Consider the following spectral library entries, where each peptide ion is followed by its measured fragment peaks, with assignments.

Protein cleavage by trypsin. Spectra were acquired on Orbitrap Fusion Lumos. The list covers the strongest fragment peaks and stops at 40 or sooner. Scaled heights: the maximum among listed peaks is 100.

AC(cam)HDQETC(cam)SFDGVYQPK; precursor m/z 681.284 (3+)
110.071 : 11 (imm H)
120.081 : 66 (imm F)
129.102 : 38 (y1-H2O)
133.043 : 27 (imm C(cam))
136.075 : 24 (imm Y)
147.112 : 14 (y1)
181.097 : 9
197.055 : 8
207.113 : 20 (int. SF-CO)
226.154 : 9 (y2-H2O)
235.106 : 10 (int. SF)
242.151 : 8
244.165 : 100 (y2)
272.124 : 18 (int. DGV)
292.128 : 28 (int. YQ)
354.212 : 13 (y3-H2O)
355.198 : 21 (y3-NH3)
369.133 : 14 (b3)
372.224 : 15 (y3)
412.654 : 11 (b7-H2O++)
421.662 : 10 (b7++)
484.159 : 27 (b4)
501.188 : 12
535.288 : 46 (y4)
593.233 : 9
612.218 : 33 (b5)
634.348 : 12
691.375 : 73 (y6)
713.259 : 8
741.257 : 52 (b6)
806.402 : 85 (y7)
824.296 : 21 (b7-H2O)
842.305 : 21 (b7)
891.465 : 19
953.471 : 24 (y8)
980.368 : 8
1040.503 : 39 (y9)
1071.355 : 21 (b9-H2O)
1120.568 : 74
1360.712 : 100
Estimated confidence: very high, 99%

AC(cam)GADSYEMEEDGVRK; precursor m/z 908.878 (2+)
110.082 : 12
114.320 : 13
115.086 : 14
116.086 : 13
148.135 : 35
152.740 : 15
184.180 : 15
194.571 : 15
197.208 : 16
197.287 : 16
198.087 : 50
204.079 : 22 (a2)
204.910 : 15
215.048 : 29
218.059 : 21 (int. C(cam)G)
218.940 : 17
232.074 : 38 (b2)
263.241 : 18
289.096 : 89 (b3)
331.209 : 22
334.344 : 21
404.120 : 25 (int. C(cam)GAD)
454.187 : 17
459.301 : 100 (y4)
703.365 : 37 (y6)
760.123 : 20
832.414 : 37 (y7)
963.453 : 62 (y8)
964.429 : 25
1092.500 : 71 (y9)
1139.283 : 21
1255.558 : 39 (y10)
1256.525 : 21
1342.582 : 89 (y11)
1457.608 : 71 (y12)
1585.701 : 27 (y14)
1586.652 : 29
Estimated confidence: very high, 99%

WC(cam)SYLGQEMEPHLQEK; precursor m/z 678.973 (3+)
130.065 : 7
132.081 : 11
136.076 : 14 (imm Y)
147.113 : 6 (y1)
159.091 : 63 (imm W)
170.060 : 20
186.087 : 10 (int. GQ)
204.113 : 8
223.107 : 17 (int. SY-CO)
228.112 : 6
235.119 : 8 (int. PH)
247.090 : 7
248.070 : 6 (int. C(cam)S)
251.103 : 16 (int. SY)
276.155 : 10 (y2)
302.094 : 12
315.129 : 8 (int. GQE)
319.122 : 9 (a2)
343.140 : 8
347.116 : 14 (b2)
387.185 : 7 (y3-NH3)
393.121 : 12 (int. C(cam)SY-H2O)
404.215 : 8 (y3)
411.133 : 13 (int. C(cam)SY)
517.297 : 20 (y4)
605.300 : 8 (int. PHLQE)
626.283 : 6 (y10-NH3++)
654.358 : 12 (y5)
663.314 : 7 (y11++)
751.408 : 100 (y6)
788.415 : 6
862.444 : 10 (y7-H2O)
880.457 : 13 (y7)
922.403 : 6
1011.485 : 29 (y8)
1122.511 : 8 (y9-H2O)
1140.523 : 12 (y9)
1141.539 : 14
1325.610 : 32 (y11)
1438.689 : 11 (y12)
Estimated confidence: very high, 99%

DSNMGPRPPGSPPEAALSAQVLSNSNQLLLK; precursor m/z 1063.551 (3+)
147.113 : 16 (y1)
200.103 : 12 (int. AQ)
260.196 : 18 (y2)
317.107 : 11 (b3)
324.153 : 16 (int. PPE)
373.280 : 19 (y3)
395.191 : 19 (int. PPEA)
466.226 : 17 (int. PPEAA)
486.362 : 17 (y4)
579.315 : 10 (int. PPEAAL)
728.471 : 8 (y6)
740.358 : 11
758.321 : 42 (b7)
782.368 : 11
815.501 : 13 (y7)
838.387 : 10
929.537 : 21 (y8)
972.484 : 9
999.534 : 9 (y9-NH3)
1009.465 : 9
1016.571 : 59 (y9)
1068.477 : 9
1078.473 : 30 (b11-H2O)
1096.481 : 100 (b11)
1112.629 : 10 (y10-NH3)
1114.573 : 9
1129.653 : 64 (y10)
1228.717 : 15 (y11)
1229.741 : 9
1356.780 : 10 (y12)
1419.635 : 26 (b14)
1473.655 : 9
1490.666 : 40 (b15)
1514.849 : 16 (y14)
1543.691 : 18 (b16-H2O)
1561.702 : 67 (b16)
1674.790 : 11 (b17)
1676.804 : 10
1744.825 : 12
1815.868 : 10
Estimated confidence: very high, 99%

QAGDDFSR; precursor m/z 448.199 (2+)
101.071 : 7 (a1)
120.081 : 6 (imm F)
127.050 : 10
129.102 : 35
141.102 : 9
143.118 : 39
147.113 : 7
154.097 : 25
155.081 : 26
158.092 : 5 (y1-NH3)
172.108 : 11 (a2)
173.055 : 5 (int. GD)
175.119 : 24 (y1)
182.092 : 16 (b2-H2O)
183.076 : 24 (b2-NH3)
226.118 : 5
245.123 : 8 (y2-NH3)
254.186 : 8
261.156 : 9
262.151 : 23 (y2)
270.070 : 5
288.082 : 8 (int. GDD)
299.206 : 6
306.158 : 10
309.119 : 6
354.139 : 9 (b4-H2O)
354.213 : 5
409.218 : 48 (y3)
429.212 : 7
430.188 : 6
439.193 : 66 (parent-H2O++)
469.165 : 12 (b5-H2O)
524.246 : 52 (y4)
579.324 : 5
596.351 : 100
638.397 : 4
639.276 : 13 (y5)
678.282 : 12 (y6-H2O)
696.293 : 60 (y6)
767.327 : 20 (y7)
Estimated confidence: very high, 99%